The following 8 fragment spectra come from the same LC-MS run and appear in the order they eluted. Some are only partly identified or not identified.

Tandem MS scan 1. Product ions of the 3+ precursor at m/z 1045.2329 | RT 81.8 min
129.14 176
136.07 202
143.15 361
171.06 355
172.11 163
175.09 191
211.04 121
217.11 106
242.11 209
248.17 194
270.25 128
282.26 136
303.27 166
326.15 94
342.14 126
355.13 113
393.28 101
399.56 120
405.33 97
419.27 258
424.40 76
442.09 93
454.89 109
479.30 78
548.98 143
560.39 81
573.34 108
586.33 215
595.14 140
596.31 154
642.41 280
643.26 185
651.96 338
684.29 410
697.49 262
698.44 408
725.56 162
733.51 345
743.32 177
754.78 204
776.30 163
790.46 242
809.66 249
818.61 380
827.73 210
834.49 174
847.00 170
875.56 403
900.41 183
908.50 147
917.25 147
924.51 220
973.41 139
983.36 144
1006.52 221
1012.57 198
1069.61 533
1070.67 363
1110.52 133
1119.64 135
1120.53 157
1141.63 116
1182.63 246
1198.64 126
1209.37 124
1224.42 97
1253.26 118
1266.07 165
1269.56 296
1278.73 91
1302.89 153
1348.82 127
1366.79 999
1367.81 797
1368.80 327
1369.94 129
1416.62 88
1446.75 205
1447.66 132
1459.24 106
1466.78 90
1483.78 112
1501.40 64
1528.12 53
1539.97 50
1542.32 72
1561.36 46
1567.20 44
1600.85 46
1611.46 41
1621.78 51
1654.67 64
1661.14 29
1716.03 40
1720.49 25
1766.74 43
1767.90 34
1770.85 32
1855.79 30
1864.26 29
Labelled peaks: 248.17 [y2 +TK], 642.41 [y6], 1012.57 [y9 +LEQ], 1069.61 [y10 +G], 1182.63 [y11 +L], 1366.79 [y13 +PS], 684.29 [y13 2+], 834.49 [y16 2+ +TSL], 1446.75 [y27 2+], 171.06 [b2 +AV], 242.11 [b3 +A], 908.50 [b9], 454.89 [b9 2+], 651.96 [b13 2+], 733.51 [b14 2+ +Y], 827.73 [b16 2+ +TS], 1766.74 [b17 +L], 129.14 [y1-H2O], 1348.82 [y13-H2O], 818.61 [b16-H2O 2+], 143.15 [a2], 136.07 [immonium Y], 1070.67 [y10 isotope], 1367.81 [y13 isotope], 1767.90 [b17 isotope]
Sequence: AVAPTMSLHGSHLYTSLPSLGLEQPLALTK picked at isotope +1 - high, 99%
Protein: Transcription cofactor vestigial-like protein 4 (VGLL4, Q14135)

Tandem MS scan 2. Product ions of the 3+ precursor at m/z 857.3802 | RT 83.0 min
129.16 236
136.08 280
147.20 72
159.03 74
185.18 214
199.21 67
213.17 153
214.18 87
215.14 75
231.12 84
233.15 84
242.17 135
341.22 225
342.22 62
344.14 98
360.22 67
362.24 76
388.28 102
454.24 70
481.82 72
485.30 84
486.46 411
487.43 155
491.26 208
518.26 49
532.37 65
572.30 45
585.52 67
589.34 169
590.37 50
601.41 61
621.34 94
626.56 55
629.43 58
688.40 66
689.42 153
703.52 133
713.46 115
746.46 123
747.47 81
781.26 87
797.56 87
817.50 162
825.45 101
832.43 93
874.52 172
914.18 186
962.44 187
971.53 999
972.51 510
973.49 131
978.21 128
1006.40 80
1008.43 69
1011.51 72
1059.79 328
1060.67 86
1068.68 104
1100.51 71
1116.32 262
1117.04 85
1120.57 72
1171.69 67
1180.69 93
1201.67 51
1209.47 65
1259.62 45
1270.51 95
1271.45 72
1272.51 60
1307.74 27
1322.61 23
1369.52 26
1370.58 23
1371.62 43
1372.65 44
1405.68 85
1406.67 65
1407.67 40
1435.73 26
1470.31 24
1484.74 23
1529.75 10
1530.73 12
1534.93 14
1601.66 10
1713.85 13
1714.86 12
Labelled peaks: no assignments
Sequence: unassigned

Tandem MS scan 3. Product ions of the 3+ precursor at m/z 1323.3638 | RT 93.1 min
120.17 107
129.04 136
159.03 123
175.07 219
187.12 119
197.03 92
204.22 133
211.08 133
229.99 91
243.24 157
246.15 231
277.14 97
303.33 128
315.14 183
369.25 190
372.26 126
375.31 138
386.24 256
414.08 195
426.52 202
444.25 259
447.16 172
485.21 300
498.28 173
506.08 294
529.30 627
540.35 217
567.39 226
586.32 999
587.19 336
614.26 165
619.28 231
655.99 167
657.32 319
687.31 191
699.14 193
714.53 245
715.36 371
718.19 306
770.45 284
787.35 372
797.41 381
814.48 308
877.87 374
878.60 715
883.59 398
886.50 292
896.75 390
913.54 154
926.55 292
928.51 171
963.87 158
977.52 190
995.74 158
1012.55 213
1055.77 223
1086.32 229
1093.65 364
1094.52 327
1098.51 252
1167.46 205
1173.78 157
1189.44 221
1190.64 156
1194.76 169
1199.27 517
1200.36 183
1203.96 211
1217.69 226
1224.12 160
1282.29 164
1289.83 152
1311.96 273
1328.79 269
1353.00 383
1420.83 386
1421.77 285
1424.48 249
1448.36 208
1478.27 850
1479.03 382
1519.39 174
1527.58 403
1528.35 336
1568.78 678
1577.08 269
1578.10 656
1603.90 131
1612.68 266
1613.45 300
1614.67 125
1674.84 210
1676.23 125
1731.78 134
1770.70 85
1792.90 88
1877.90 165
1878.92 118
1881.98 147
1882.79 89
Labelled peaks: 175.07 [y1 +R], 303.33 [y2 +Q], 529.30 [y4 +PE], 657.32 [y5 +Q], 770.45 [y6 +I], 883.59 [y7 +I], 1093.65 [y9 +PL], 1194.76 [y10 +T], 896.75 [y16 2+], 928.51 [y25 3+], 1420.83 [y26 2+ +G], 1478.27 [y27 2+ +N], 1527.58 [y28 2+ +V], 1577.08 [y29 2+ +V], 1612.68 [y30 2+ +A], 187.12 [b2 +GE], 814.48 [b8], 913.54 [b9 +V], 1012.55 [b10 +V], 1568.78 [b16], 498.28 [b5-H2O], 797.41 [b8-NH3], 159.03 [a2], 715.36 [a7]
Sequence: GELESNLAVVNGANISVIQHESPADVQTPLIIQPEQR picked at isotope +2 - low, 55% / GELESNLAVVN[Deamidated]GANISVIQHESPADVQTPLIIQPEQR picked at isotope +1 - very low, 30%
The extra dalton could be deamidation or an isotope peak.
Protein: Dual E2 ubiquitin-conjugating enzyme/E3 ubiquitin-protein ligase BIRC6 (BIRC6, Q9NR09)

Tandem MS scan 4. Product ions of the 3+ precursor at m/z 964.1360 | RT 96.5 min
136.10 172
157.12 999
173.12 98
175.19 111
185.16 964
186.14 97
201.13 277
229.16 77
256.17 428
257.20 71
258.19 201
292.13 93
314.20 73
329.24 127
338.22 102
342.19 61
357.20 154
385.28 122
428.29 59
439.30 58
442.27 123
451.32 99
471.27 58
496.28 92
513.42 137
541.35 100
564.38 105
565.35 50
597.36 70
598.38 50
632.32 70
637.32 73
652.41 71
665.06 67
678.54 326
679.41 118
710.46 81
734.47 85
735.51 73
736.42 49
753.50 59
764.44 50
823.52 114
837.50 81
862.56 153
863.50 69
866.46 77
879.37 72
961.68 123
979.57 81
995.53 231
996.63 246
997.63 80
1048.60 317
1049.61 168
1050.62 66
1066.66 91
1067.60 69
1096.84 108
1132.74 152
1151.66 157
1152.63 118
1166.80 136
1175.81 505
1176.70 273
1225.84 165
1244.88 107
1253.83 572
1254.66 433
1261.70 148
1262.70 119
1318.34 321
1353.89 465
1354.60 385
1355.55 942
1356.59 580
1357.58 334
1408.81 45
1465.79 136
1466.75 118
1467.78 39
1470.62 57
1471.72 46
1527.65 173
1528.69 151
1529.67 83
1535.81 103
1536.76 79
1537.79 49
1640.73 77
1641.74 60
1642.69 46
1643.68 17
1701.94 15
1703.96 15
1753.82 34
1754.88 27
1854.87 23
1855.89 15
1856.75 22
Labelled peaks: no assignments
Sequence: unknown

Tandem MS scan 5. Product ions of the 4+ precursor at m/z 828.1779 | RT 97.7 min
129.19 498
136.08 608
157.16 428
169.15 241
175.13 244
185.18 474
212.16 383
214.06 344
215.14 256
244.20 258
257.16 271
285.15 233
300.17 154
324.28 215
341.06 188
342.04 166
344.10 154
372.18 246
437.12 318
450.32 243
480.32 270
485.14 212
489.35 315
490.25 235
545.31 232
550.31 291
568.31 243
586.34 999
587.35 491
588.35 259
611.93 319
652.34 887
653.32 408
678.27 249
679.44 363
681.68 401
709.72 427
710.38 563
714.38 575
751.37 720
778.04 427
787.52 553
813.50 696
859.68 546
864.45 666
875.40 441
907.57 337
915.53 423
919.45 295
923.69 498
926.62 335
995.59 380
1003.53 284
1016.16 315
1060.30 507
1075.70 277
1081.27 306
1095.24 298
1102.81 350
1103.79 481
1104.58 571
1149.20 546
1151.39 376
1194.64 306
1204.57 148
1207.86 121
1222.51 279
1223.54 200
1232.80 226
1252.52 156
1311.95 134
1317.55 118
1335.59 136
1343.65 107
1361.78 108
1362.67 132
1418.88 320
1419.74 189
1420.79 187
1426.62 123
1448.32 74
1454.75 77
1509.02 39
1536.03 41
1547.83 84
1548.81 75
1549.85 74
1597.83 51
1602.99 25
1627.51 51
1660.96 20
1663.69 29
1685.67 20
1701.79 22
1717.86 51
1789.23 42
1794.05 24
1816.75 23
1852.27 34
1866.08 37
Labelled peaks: 875.40 [y7], 1075.70 [y9 +EA], 1222.51 [y10 +F], 611.93 [y10 2+], 1418.88 [y12 +PV], 1547.83 [y13 +E], 1660.96 [y14 +L], 1717.86 [y15 +G], 859.68 [y15 2+], 923.69 [y16 2+ +Q], 1102.81 [y20 2+], 1252.52 [y23 2+ +QGL], 324.28 [b2 +WH], 437.12 [b3 +L], 550.31 [b4 +L], 678.27 [b5 +Q], 1104.58 [b9], 1335.59 [b12 +SGS], 129.19 [y1-H2O], 285.15 [y2-H2O], 1204.57 [y10-H2O], 787.52 [b14-H2O 2+], 1317.55 [b12-H2O or b24-NH3 2+], 1223.54 [y10 isotope], 1419.74 [y12 isotope], 1548.81 [y13 isotope]
Sequence: WHLLQQQGLSGSQQGLEPVFEACLDQLRK picked at isotope +1 - fairly high, 90%
Protein: Keratin, type II cytoskeletal 78 (KRT78, Q8N1N4)

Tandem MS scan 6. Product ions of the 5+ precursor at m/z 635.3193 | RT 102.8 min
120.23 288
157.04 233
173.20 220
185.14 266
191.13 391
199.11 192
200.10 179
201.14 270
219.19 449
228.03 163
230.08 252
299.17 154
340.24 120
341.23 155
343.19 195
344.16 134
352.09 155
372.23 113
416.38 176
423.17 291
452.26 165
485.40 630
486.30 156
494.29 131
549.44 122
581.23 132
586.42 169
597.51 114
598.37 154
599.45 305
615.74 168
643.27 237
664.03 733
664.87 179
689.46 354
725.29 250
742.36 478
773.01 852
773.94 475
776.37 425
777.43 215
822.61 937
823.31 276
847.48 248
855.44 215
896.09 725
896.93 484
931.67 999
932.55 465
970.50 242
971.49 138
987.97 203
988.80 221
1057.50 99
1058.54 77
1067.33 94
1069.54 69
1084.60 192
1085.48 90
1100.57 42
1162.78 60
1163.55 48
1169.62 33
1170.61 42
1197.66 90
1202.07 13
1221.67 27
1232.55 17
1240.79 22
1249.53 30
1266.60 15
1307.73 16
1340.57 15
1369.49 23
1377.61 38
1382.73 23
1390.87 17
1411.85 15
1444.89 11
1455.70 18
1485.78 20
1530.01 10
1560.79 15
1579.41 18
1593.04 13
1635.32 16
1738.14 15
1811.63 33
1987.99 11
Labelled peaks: 452.26 [y3 +NYR], 581.23 [y4 +E], 416.38 [y6 2+ +IH], 1057.50 [y8 +PE], 664.03 [y10 2+ +IR], 822.61 [y13 2+ +VCD], 896.09 [y14 2+ +F], 931.67 [y15 2+ +A], 987.97 [y16 2+ +L], 643.27 [b5], 742.36 [b6 +V], 855.44 [b7 +L], 970.50 [b8 +D], 1084.60 [b9 +N], 1197.66 [b10 +L], 599.45 [b10 2+], 157.04 [y1-H2O], 725.29 [b6-NH3], 1169.62 [a10], 773.01 [y12 2+ or y19 3+], 120.23 [immonium F], 971.49 [b8 isotope], 1058.54 [y8 isotope], 1085.48 [b9 isotope]
Sequence: QNRDEVLDNLLAFVCDIRPEIHENYR picked at isotope +1 - fairly high, 90%
Protein: V-type proton ATPase subunit G 1 (ATP6V1G1, O75348)

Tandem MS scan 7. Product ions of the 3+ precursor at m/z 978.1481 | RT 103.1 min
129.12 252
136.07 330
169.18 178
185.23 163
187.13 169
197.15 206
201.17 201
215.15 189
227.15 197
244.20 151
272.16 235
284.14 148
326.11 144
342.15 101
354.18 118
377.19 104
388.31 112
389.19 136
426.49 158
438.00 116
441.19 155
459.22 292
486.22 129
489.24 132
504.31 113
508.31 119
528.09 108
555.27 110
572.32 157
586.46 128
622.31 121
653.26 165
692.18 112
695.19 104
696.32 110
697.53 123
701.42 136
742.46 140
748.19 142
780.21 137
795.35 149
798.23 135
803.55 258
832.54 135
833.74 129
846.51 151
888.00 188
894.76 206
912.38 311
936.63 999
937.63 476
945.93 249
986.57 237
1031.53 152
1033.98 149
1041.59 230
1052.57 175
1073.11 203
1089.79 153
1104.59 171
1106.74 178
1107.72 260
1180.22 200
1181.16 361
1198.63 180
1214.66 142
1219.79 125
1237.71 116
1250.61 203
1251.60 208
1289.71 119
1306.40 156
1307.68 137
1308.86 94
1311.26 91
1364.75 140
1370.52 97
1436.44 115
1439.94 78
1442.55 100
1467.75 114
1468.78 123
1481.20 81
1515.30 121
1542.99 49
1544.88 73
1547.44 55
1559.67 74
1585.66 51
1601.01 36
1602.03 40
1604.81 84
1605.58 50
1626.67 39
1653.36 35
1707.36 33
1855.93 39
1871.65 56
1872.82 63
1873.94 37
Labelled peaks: 272.16 [y2 +PR], 653.26 [y5 +YAF], 912.38 [y8 +GAM], 1251.60 [y11 +PLQ[+0.9840]], 1468.78 [y13 +CN], 803.55 [y14 2+ +H], 936.63 [y17 2+ +PGI], 986.57 [y18 2+ +V], 1107.72 [y20 2+ +NQ], 1181.16 [y21 2+ +F], 1237.71 [y22 2+ +L], 215.15 [b2 +LT], 459.22 [b4 +ED], 572.32 [b5 +L], 1214.66 [b11], 1855.93 [y17-NH3], 197.15 [b2-H2O], 326.11 [b3-H2O], 441.19 [b4-H2O], 832.54 [b15-H2O 2+], 187.13 [a2], 136.07 [immonium Y]
Sequence: LTEDLFNQVPGIHCNPLQ[+0.9840]GAMYAFPR - low, 60% / LTEDLFNQVPGIHCNPLQGAMYAFPR picked at isotope +1 - very low, 15% / LTEDLFNQVPGIHCN[+0.9840]PLQGAMYAFPR - very low, 5%
The extra dalton could be deamidation or an isotope peak.
Protein: Alanine aminotransferase 2 (GPT2, Q8TD30)

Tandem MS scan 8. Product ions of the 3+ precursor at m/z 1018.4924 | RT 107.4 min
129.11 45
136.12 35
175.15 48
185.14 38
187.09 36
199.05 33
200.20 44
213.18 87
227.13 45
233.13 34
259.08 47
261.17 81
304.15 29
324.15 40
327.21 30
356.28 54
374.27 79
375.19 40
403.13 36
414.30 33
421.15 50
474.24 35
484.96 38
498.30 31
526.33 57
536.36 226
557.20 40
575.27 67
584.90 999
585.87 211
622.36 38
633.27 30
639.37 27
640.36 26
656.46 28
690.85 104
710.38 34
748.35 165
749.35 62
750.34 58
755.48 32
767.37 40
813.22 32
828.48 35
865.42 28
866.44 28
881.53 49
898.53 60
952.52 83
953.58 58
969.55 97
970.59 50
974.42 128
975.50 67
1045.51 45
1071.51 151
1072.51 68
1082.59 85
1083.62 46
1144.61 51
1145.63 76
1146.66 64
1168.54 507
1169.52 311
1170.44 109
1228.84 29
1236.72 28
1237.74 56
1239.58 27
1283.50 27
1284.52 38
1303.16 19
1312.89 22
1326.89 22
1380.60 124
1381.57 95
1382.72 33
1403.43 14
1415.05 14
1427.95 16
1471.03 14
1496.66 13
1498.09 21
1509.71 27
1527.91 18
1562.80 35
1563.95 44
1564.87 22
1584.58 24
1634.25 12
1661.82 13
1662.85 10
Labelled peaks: 175.15 [y1 +R], 304.15 [y2 +E], 748.35 [y6], 974.42 [y8 +PE], 1071.51 [y9 +P], 536.36 [y9 2+], 1168.54 [y10 +P], 584.90 [y10 2+], 1283.50 [y11 +D], 1380.60 [y12 +P], 690.85 [y12 2+], 1509.71 [y13 +E], 755.48 [y13 2+], 356.28 [b3 +NLQ], 526.33 [b5 +GL], 639.37 [b6 +L], 767.37 [b7 +Q], 633.27 [y5-H2O], 622.36 [b6-NH3], 200.20 [a2], 498.30 [a5], 975.50 [y8 isotope], 1072.51 [y9 isotope], 1169.52 [y10 isotope], 1381.57 [y12 isotope]
Sequence: NLQGLLQM[Oxidation]AITAGSEEPDPPPEPMSEER picked at isotope +1 - low, 45% / NLQGLLQMAITAGSEEP[Oxidation]DPPPEPMSEER picked at isotope +1 - low, 45%
The fragments leave the site open.
Protein: Hsp70-binding protein 1 (HSPBP1, Q9NZL4)

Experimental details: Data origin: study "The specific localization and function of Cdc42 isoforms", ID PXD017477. Species: Homo sapiens. The sample: strain: HEK; material: cell lysate; extract: GFP-Trap immunoprecipitation, on-bead trypsin/LysC digest; time: 2 days after transfection. Proteins were digested with trypsin. For these measurements the instrument was Orbitrap Fusion and fragmentation was done by HCD. Low-resolution MS/MS; allow 0.5 m/z on fragment masses.